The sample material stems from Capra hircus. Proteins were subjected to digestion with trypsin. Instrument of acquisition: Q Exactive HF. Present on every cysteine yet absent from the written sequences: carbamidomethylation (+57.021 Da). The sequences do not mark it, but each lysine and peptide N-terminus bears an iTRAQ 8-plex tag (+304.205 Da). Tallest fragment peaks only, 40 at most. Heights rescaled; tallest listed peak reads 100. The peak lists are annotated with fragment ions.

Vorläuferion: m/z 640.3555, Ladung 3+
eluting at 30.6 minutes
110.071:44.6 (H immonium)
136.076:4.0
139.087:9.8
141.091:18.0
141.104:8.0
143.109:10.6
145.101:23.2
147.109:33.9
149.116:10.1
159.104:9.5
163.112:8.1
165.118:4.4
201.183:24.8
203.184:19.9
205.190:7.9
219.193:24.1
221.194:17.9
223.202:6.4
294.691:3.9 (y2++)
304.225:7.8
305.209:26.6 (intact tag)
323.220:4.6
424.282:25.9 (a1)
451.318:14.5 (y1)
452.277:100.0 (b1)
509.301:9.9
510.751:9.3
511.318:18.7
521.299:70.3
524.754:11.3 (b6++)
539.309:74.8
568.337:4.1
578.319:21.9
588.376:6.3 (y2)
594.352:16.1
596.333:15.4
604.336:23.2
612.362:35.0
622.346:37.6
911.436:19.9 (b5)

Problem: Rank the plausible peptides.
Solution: FTNEDHLAVHK - confident, 98%